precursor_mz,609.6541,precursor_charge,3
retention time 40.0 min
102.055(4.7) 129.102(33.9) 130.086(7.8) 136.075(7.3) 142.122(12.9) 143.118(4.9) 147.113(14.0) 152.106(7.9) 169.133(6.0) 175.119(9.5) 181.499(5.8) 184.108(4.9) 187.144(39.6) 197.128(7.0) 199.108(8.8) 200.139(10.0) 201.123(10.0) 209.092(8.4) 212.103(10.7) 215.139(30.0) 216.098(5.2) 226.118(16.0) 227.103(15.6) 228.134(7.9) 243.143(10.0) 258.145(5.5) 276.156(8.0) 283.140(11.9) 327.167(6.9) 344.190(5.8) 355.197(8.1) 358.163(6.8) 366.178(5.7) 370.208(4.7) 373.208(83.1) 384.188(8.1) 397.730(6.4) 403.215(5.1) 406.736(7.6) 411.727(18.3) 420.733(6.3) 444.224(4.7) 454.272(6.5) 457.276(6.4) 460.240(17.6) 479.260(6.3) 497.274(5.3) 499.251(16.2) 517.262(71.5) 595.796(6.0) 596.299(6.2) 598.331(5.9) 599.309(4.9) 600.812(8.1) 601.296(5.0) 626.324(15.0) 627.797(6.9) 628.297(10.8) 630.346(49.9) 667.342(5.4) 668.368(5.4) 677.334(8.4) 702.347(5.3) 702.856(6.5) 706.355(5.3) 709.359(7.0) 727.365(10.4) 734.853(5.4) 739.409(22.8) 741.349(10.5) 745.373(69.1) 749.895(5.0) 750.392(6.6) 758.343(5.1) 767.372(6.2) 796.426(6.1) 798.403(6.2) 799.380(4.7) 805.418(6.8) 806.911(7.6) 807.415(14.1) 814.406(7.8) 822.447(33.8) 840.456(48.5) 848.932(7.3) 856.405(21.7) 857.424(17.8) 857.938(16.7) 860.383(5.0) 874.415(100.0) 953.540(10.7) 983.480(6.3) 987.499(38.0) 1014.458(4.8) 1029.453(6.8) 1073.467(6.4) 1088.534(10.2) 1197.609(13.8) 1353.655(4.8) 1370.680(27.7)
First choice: LTNKPNATIEDIGSPEK
Probability correct: 0.99
Monoisotopic mass: 1825.9422 Da
Precursor error: -0.9 ppm
Matched intensity: 73%
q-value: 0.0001
Protein: PsbP domain-containing protein 6 (KIW84_032724, A0A9D4XYQ7)
Species: Pisum sativum
Residues whose order the peaks leave open: L1-T2, P5-N6
Identified fragments: 102.055 imm. E, 129.102 y1-H2O, 130.086 y1-NH3, 147.113 y1, 184.108 internal PN-CO, 187.144 a2, 197.128 b2-H2O, 199.108 internal PE-CO, 209.092 internal PE-H2O, 212.103 internal PN, 215.139 b2, 216.098 internal TN, 227.103 internal PE, 243.143 internal NK, 258.145 y2-H2O, 276.156 y2, 283.140 internal PNA, 344.190 internal TNK, 355.197 y3-H2O, 358.163 internal IED, 370.208 b7++, 373.208 y3, 384.188 internal PNAT, 411.727 b8-H2O++, 420.733 b8++, 457.276 b4, 460.240 y4, 497.274 internal PNATI, 499.251 y5-H2O, 517.262 y5, 599.309 b11++, 630.346 y6, 668.368 b6, 677.334 y13-NH3++, 727.365 y7-H2O, 739.409 b7, 745.373 y7, 749.895 y14++, 750.392 y14++ iso1, 798.403 y15-NH3++, 806.911 y15++, 807.415 y15++ iso1, 822.447 b8-H2O, 840.456 b8, 856.405 y8-H2O, 874.415 y8, 953.540 b9, 987.499 y9, 1197.609 b11, 1353.655 y13-NH3, 1370.680 y13

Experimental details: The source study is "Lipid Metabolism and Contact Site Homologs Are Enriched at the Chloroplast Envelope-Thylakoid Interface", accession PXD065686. This one is from Lathyrus oleraceus. Experimental condition: material: chloroplast membrane fraction; extract: sucrose gradient membrane fraction, in-gel tryptic digest. Protease for the digest: trypsin. The measurements were made on Orbitrap Eclipse.